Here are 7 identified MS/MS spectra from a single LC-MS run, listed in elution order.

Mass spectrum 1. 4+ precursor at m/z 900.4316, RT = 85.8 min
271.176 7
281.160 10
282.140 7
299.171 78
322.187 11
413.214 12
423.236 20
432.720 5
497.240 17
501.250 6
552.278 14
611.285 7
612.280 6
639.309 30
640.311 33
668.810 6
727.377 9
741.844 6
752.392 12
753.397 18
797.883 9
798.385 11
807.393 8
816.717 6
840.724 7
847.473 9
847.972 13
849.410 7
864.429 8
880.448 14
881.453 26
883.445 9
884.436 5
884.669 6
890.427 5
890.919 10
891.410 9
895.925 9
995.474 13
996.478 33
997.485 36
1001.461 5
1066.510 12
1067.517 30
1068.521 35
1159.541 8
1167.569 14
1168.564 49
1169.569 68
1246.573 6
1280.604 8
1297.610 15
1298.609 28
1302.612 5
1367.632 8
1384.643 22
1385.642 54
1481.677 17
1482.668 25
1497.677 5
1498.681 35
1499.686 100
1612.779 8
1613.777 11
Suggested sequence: ARQELEHELDDLNERLDEQGGATQAQM(ox)ELNK as its M+2 isotope (confidence 0.90)
Backbone bonds with an ion: 6 of 30; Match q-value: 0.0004; Protein: Myosin motor domain-containing protein (NEMVEDRAFT_v1g60683, A7RUF8); Taxon: Nematostella vectensis
Peak annotations:
271.176 7 ?
281.160 10 ?
282.140 7 ?
299.171 78 ?
322.187 11 ?
413.214 12 ?
423.236 20 ?
432.720 5 b7²⁺
497.240 17 b8²⁺
501.250 6 ?
552.278 14 ?
611.285 7 ?
612.280 6 ?
639.309 30 ?
640.311 33 ?
668.810 6 b11²⁺
727.377 9 b6
741.844 6 ?
752.392 12 ?
753.397 18 ?
797.883 9 ?
798.385 11 ?
807.393 8 ?
816.717 6 b21³⁺
840.724 7 ?
847.473 9 ?
847.972 13 ?
849.410 7 y7
864.429 8 b7
880.448 14 ?
881.453 26 ?
883.445 9 ?
884.436 5 ?
884.669 6 ?
890.427 5 ?
890.919 10 ?
891.410 9 ?
895.925 9 ?
995.474 13 ?
996.478 33 ?
997.485 36 ?
1001.461 5 ?
1066.510 12 ?
1067.517 30 ?
1068.521 35 ?
1159.541 8 ?
1167.569 14 ?
1168.564 49 ?
1169.569 68 ?
1246.573 6 y12-NH3
1280.604 8 ?
1297.610 15 ?
1298.609 28 ?
1302.612 5 y23²⁺
1367.632 8 ?
1384.643 22 ?
1385.642 54 ?
1481.677 17 ?
1482.668 25 ?
1497.677 5 ?
1498.681 35 ?
1499.686 100 ?
1612.779 8 ?
1613.777 11 ?

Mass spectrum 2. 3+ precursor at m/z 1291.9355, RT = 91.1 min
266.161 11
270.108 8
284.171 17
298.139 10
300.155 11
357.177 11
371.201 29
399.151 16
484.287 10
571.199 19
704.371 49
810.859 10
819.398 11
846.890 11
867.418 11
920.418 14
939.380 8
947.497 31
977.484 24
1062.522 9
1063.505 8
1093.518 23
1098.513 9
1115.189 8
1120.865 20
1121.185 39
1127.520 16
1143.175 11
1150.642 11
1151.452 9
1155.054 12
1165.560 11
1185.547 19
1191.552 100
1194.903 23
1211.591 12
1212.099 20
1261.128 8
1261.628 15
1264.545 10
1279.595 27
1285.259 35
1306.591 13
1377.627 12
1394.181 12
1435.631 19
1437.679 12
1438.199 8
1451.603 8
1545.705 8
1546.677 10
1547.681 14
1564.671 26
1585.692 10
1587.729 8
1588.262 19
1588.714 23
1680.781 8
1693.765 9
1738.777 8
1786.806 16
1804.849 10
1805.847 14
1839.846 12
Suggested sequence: EGIPDGEGDESHQVIINEIFKEEDEDKDGYISHK as its M+2 isotope (confidence 0.90) or EGIPDGEGDESHQ(deam)VIINEIFKEEDEDKDGYISHK as its M+1 isotope (confidence 0.10)
Backbone bonds with an ion: 20 of 33; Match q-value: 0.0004; Protein: peptidylprolyl isomerase (NEMVEDRAFT_v1g162983, A7RUV7); Taxon: Nematostella vectensis
Peak annotations for the leading candidate:
266.161 11 y2-H2O
270.108 8 int(PDG)
284.171 17 y2
298.139 10 ?
300.155 11 b3
357.177 11 int(INE)
371.201 29 y3
399.151 16 int(PDGE)
484.287 10 y4
571.199 19 int(PDGEGD)
704.371 49 y6
810.859 10 ?
819.398 11 y7
846.890 11 y14²⁺
867.418 11 ?
920.418 14 y15²⁺
939.380 8 ?
947.497 31 y8
977.484 24 ?
1062.522 9 y9
1063.505 8 ?
1093.518 23 ?
1098.513 9 y18²⁺
1115.189 8 ?
1120.865 20 ?
1121.185 39 ?
1127.520 16 ?
1143.175 11 ?
1150.642 11 ?
1151.452 9 ?
1155.054 12 y19²⁺
1165.560 11 ?
1185.547 19 ?
1191.552 100 y10
1194.903 23 ?
1211.591 12 y20²⁺
1212.099 20 y20²⁺ 13C
1261.128 8 y21²⁺
1261.628 15 y21²⁺ 13C
1264.545 10 ?
1279.595 27 ?
1285.259 35 p-H2O³⁺
1306.591 13 y11
1377.627 12 ?
1394.181 12 ?
1435.631 19 y12
1437.679 12 ?
1438.199 8 ?
1451.603 8 ?
1545.705 8 ?
1546.677 10 b15-NH3
1547.681 14 b15-NH3 13C
1564.671 26 y13
1585.692 10 ?
1587.729 8 y27²⁺
1588.262 19 ?
1588.714 23 ?
1680.781 8 y29²⁺
1693.765 9 ?
1738.777 8 ?
1786.806 16 y31²⁺
1804.849 10 ?
1805.847 14 ?
1839.846 12 y15

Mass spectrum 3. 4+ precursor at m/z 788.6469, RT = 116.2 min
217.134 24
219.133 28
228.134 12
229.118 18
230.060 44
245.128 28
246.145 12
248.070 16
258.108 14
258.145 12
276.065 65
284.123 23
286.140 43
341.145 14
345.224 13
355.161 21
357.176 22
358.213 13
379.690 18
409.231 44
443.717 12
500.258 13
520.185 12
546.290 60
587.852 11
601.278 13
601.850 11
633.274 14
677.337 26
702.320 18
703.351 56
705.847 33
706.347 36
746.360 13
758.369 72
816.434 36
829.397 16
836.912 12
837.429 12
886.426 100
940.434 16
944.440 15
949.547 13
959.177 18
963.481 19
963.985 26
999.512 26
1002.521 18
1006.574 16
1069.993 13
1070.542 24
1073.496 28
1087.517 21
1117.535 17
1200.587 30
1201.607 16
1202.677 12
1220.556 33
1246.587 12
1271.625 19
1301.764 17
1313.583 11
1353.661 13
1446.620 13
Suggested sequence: C(cam)DPFLLLDHLGPVVYGPGEAIGAPDHPHR as its M+2 isotope (confidence 0.99)
Backbone bonds with an ion: 15 of 28; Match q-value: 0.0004; Protein: Pirin (NEMVEDRAFT_v1g171009, A7SIR9); Taxon: Nematostella vectensis
Peak annotations:
217.134 24 int(PF-CO)
219.133 28 ?
228.134 12 ?
229.118 18 int(LD)
230.060 44 ?
245.128 28 int(PF)
246.145 12 ?
248.070 16 a2
258.108 14 int(GEA)
258.145 12 ?
276.065 65 b2
284.123 23 int(PGE)
286.140 43 ?
341.145 14 int(GPGE)
345.224 13 ?
355.161 21 int(PGEA)
357.176 22 ?
358.213 13 int(PFL)
379.690 18 y6²⁺
409.231 44 y3
443.717 12 y8²⁺
500.258 13 y9²⁺
520.185 12 b4
546.290 60 y4
587.852 11 ?
601.278 13 ?
601.850 11 ?
633.274 14 b5
677.337 26 y13²⁺
702.320 18 ?
703.351 56 ?
705.847 33 y14²⁺
706.347 36 y14²⁺ 13C
746.360 13 b6
758.369 72 y6
816.434 36 ?
829.397 16 y7
836.912 12 y16²⁺
837.429 12 ?
886.426 100 y8
940.434 16 ?
944.440 15 ?
949.547 13 ?
959.177 18 ?
963.481 19 y19²⁺
963.985 26 y19²⁺ 13C
999.512 26 y9
1002.521 18 ?
1006.574 16 ?
1069.993 13 ?
1070.542 24 y10
1073.496 28 ?
1087.517 21 ?
1117.535 17 ?
1200.587 30 ?
1201.607 16 ?
1202.677 12 ?
1220.556 33 ?
1246.587 12 ?
1271.625 19 ?
1301.764 17 ?
1313.583 11 ?
1353.661 13 y13
1446.620 13 ?

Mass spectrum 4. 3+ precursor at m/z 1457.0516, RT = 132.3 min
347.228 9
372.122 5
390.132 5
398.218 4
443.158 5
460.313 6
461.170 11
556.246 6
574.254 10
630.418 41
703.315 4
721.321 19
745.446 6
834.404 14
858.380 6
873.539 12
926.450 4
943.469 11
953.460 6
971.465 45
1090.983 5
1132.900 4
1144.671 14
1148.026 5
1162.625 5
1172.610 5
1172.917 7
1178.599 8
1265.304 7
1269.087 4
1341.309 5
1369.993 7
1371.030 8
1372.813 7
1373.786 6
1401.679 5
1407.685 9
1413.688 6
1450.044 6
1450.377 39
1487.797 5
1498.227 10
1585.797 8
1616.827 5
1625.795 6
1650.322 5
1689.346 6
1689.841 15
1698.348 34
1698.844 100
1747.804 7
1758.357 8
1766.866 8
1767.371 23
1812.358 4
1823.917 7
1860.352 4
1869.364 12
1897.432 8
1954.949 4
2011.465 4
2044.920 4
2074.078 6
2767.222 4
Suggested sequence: EEMAIFLHPESSPEMSEVHILETIEDIDRDKDGLISLK as its M+3 isotope (confidence 0.90)
Backbone bonds with an ion: 14 of 37; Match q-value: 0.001; Protein: Reticulocalbin-3 (NEMVEDRAFT_v1g190767, A7SKE6); Taxon: Nematostella vectensis
Peak annotations:
347.228 9 y3
372.122 5 b3-H2O
390.132 5 b3
398.218 4 int(FLH)
443.158 5 b4-H2O
460.313 6 y4
461.170 11 b4
556.246 6 b5-H2O
574.254 10 b5
630.418 41 y6
703.315 4 b6-H2O
721.321 19 b6
745.446 6 y7
834.404 14 b7
858.380 6 ?
873.539 12 y8
926.450 4 ?
943.469 11 a8
953.460 6 b8-H2O
971.465 45 b8
1090.983 5 b19²⁺
1132.900 4 ?
1144.671 14 y10
1148.026 5 ?
1162.625 5 ?
1172.610 5 ?
1172.917 7 ?
1178.599 8 ?
1265.304 7 ?
1269.087 4 ?
1341.309 5 ?
1369.993 7 ?
1371.030 8 ?
1372.813 7 ?
1373.786 6 ?
1401.679 5 ?
1407.685 9 ?
1413.688 6 ?
1450.044 6 p-H2O³⁺
1450.377 39 p-NH3³⁺
1487.797 5 y13
1498.227 10 ?
1585.797 8 ?
1616.827 5 ?
1625.795 6 ?
1650.322 5 ?
1689.346 6 y30-H2O²⁺
1689.841 15 y30-NH3²⁺
1698.348 34 y30²⁺
1698.844 100 y30²⁺ 13C
1747.804 7 ?
1758.357 8 y31-NH3²⁺
1766.866 8 y31²⁺
1767.371 23 y31²⁺ 13C
1812.358 4 ?
1823.917 7 ?
1860.352 4 b32-NH3²⁺
1869.364 12 ?
1897.432 8 ?
1954.949 4 ?
2011.465 4 ?
2044.920 4 ?
2074.078 6 ?
2767.222 4 ?

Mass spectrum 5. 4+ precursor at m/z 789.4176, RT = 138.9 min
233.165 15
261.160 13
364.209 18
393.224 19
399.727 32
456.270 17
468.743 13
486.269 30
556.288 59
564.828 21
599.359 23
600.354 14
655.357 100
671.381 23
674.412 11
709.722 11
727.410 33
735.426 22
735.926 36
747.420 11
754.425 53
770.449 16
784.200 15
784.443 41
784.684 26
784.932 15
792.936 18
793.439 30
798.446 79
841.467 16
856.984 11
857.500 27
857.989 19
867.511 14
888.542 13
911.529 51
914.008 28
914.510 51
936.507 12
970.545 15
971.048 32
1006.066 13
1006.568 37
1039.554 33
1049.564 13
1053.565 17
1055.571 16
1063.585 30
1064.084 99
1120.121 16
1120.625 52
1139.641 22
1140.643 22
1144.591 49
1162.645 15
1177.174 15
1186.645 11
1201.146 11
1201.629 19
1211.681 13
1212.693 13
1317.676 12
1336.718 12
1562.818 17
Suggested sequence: SPATELISHIISSQKPEPTVGDLVVYFAR (confidence 0.90)
Mass error: -9.4 ppm; Backbone bonds with an ion: 11 of 28; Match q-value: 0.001; Protein: Death domain-containing protein (NEMVEDRAFT_v1g237924, A7RFT1); Taxon: Nematostella vectensis
Peak annotations:
233.165 15 ?
261.160 13 ?
364.209 18 ?
393.224 19 y3
399.727 32 ?
456.270 17 ?
468.743 13 b9²⁺
486.269 30 ?
556.288 59 y4
564.828 21 ?
599.359 23 ?
600.354 14 ?
655.357 100 y5
671.381 23 ?
674.412 11 ?
709.722 11 ?
727.410 33 ?
735.426 22 ?
735.926 36 ?
747.420 11 ?
754.425 53 y6
770.449 16 ?
784.200 15 ?
784.443 41 ?
784.684 26 ?
784.932 15 ?
792.936 18 ?
793.439 30 ?
798.446 79 ?
841.467 16 ?
856.984 11 ?
857.500 27 ?
857.989 19 ?
867.511 14 y7
888.542 13 ?
911.529 51 ?
914.008 28 ?
914.510 51 ?
936.507 12 ?
970.545 15 ?
971.048 32 ?
1006.066 13 ?
1006.568 37 ?
1039.554 33 y9
1049.564 13 b10
1053.565 17 y19²⁺
1055.571 16 ?
1063.585 30 ?
1064.084 99 ?
1120.121 16 ?
1120.625 52 y10-H2O
1139.641 22 ?
1140.643 22 ?
1144.591 49 b22²⁺
1162.645 15 b11
1177.174 15 ?
1186.645 11 ?
1201.146 11 ?
1201.629 19 ?
1211.681 13 ?
1212.693 13 ?
1317.676 12 ?
1336.718 12 b13
1562.818 17 y14

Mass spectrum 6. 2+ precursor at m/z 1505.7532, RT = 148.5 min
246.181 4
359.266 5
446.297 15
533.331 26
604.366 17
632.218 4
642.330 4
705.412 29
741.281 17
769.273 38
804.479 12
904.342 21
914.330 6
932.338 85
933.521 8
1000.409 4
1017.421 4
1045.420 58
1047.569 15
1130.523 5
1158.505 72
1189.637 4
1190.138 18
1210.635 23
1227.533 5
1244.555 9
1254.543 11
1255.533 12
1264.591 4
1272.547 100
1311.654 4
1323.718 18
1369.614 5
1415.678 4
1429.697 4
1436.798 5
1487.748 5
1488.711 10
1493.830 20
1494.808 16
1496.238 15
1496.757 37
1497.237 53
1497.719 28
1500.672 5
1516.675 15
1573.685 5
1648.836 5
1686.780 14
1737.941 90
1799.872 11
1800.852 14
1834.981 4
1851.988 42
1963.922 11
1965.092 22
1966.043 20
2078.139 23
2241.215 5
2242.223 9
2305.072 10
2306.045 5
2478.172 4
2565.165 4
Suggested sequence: ASNDEDHYLLNPFGLLYNEVTASSLVK as its M+1 isotope (confidence 0.99)
Backbone bonds with an ion: 20 of 26; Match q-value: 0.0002
Peak annotations:
246.181 4 y2
359.266 5 y3
446.297 15 y4
533.331 26 y5
604.366 17 y6
632.218 4 b6
642.330 4 ?
705.412 29 y7
741.281 17 a7
769.273 38 b7
804.479 12 y8
904.342 21 a8
914.330 6 b8-H2O
932.338 85 b8
933.521 8 y9
1000.409 4 ?
1017.421 4 a9
1045.420 58 b9
1047.569 15 y10
1130.523 5 ?
1158.505 72 b10
1189.637 4 y21²⁺
1190.138 18 y21²⁺ 13C
1210.635 23 y11
1227.533 5 ?
1244.555 9 a11
1254.543 11 b11-H2O
1255.533 12 b11-NH3
1264.591 4 ?
1272.547 100 b11
1311.654 4 ?
1323.718 18 y12
1369.614 5 b12
1415.678 4 ?
1429.697 4 ?
1436.798 5 y13
1487.748 5 ?
1488.711 10 ?
1493.830 20 y14
1494.808 16 ?
1496.238 15 p-H2O²⁺
1496.757 37 ?
1497.237 53 ?
1497.719 28 ?
1500.672 5 ?
1516.675 15 b13
1573.685 5 b14
1648.836 5 ?
1686.780 14 b15
1737.941 90 y16
1799.872 11 b16
1800.852 14 ?
1834.981 4 y17-NH3
1851.988 42 y17
1963.922 11 ?
1965.092 22 y18
1966.043 20 ?
2078.139 23 y19
2241.215 5 y20
2242.223 9 y20 13C
2305.072 10 b20
2306.045 5 ?
2478.172 4 ?
2565.165 4 ?

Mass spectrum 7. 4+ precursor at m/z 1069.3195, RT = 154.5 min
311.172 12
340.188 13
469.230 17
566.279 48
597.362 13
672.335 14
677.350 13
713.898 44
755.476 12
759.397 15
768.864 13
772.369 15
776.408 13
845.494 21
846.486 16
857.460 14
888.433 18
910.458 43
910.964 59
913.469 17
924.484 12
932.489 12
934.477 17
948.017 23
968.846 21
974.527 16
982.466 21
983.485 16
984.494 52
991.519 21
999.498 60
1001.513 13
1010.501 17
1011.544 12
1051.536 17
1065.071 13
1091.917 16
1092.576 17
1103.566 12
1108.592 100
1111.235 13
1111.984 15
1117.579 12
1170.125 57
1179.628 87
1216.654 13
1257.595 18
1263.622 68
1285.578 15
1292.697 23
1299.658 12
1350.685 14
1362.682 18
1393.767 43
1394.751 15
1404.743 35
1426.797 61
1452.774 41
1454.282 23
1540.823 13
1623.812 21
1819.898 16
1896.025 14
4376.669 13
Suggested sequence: AYFYNIQVPLASPPIEEPLFSPLEEPLLEEPLLC(cam)SKK as its M+3 isotope (confidence 0.90)
Backbone bonds with an ion: 12 of 36; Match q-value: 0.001; Protein: VWFA domain-containing protein (NEMVEDRAFT_v1g242423, A7S2L7); Taxon: Nematostella vectensis
Peak annotations:
311.172 12 ?
340.188 13 int(PIE)
469.230 17 int(PIEE)
566.279 48 int(PPIEE)
597.362 13 ?
672.335 14 ?
677.350 13 ?
713.898 44 y12²⁺
755.476 12 ?
759.397 15 ?
768.864 13 ?
772.369 15 b6
776.408 13 ?
845.494 21 y7
846.486 16 ?
857.460 14 ?
888.433 18 ?
910.458 43 ?
910.964 59 ?
913.469 17 ?
924.484 12 ?
932.489 12 ?
934.477 17 ?
948.017 23 y16²⁺
968.846 21 y25³⁺
974.527 16 y8
982.466 21 b8-NH3
983.485 16 ?
984.494 52 ?
991.519 21 y17²⁺
999.498 60 b8
1001.513 13 ?
1010.501 17 ?
1011.544 12 ?
1051.536 17 ?
1065.071 13 y18²⁺
1091.917 16 ?
1092.576 17 ?
1103.566 12 y9
1108.592 100 ?
1111.235 13 ?
1111.984 15 ?
1117.579 12 ?
1170.125 57 y20²⁺
1179.628 87 ?
1216.654 13 y10
1257.595 18 ?
1263.622 68 b11-NH3
1285.578 15 ?
1292.697 23 ?
1299.658 12 ?
1350.685 14 b12-NH3
1362.682 18 ?
1393.767 43 ?
1394.751 15 ?
1404.743 35 ?
1426.797 61 y12
1452.774 41 y25²⁺
1454.282 23 ?
1540.823 13 ?
1623.812 21 ?
1819.898 16 ?
1896.025 14 ?
4376.669 13 ?

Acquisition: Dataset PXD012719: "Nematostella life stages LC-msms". Species: Nematostella vectensis. The enzyme used for digestion was trypsin. Fragmentation: HCD; instrument: Q Exactive.